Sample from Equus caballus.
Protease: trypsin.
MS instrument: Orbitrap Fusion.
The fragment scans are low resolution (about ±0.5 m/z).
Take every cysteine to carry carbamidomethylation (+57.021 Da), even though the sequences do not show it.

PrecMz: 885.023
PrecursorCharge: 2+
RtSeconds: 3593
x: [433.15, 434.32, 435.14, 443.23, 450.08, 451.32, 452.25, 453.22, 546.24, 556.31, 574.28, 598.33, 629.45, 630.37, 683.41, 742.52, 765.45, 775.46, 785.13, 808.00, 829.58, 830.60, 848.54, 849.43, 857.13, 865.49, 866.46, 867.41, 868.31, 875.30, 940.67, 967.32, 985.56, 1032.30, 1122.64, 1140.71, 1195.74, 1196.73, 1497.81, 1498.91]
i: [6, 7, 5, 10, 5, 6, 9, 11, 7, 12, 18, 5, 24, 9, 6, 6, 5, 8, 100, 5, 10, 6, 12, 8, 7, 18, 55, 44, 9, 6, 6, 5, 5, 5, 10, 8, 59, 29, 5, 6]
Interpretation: SLPYLPLVGSLPFLPR
Confidence: 0.90
Molecular formula: C87H137N19O20; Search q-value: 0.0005
Ions assigned:
- a4, 433.15
- b4-H2O, 443.23
- a5, 546.24
- b5-H2O, 556.31
- b5, 574.28
- y11++, 598.33
- y5, 629.45
- y5 iso1, 630.37
- y6, 742.52
- y14++, 785.13
- y7, 829.58
- y7 iso1, 830.60
- b8-H2O, 865.49
- b9, 940.67
- y9, 985.56
- b11-H2O, 1122.64
- b11, 1140.71
- y11, 1195.74
- y11 iso1, 1196.73
- b14, 1497.81
- b14 iso1, 1498.91